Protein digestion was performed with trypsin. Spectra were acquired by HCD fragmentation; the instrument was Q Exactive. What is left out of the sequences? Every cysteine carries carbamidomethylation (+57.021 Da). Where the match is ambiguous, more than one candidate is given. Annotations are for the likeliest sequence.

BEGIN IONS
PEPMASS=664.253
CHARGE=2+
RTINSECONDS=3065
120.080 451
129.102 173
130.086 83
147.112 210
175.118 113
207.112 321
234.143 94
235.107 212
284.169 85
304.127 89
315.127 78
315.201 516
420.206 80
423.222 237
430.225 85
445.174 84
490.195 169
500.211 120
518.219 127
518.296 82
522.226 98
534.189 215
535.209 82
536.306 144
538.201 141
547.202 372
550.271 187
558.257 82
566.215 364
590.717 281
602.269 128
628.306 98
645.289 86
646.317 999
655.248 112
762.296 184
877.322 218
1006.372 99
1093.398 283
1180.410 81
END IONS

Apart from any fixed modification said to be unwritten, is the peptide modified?
The answer is no.

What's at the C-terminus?
K = lysine.

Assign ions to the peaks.
y1+ +K: 147.112
y2+ +H: 284.169
y5+ +GTC: 602.269
y6+ +C: 762.296
y7+ +D: 877.322
y8+ +E: 1006.372
y9+ +S: 1093.398
y9++: 547.202
y10+ +S: 1180.410
y10++: 590.717
b2+ +FS: 235.107
b5+ +SED: 566.215
y1-H2O+: 129.102
y1-NH3+: 130.086
y9-H2O++: 538.201
b3-H2O+: 304.127
a2+: 207.112
prec-H2O++: 655.248
imm(F): 120.080

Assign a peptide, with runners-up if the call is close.
FSSEDCGTCHK, secure, 99%

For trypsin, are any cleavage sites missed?
None.

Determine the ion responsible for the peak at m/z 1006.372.
At m/z 1006.372 the ion is y8+, which denotes the last 8 residues (EDCGTCHK), charge 1+.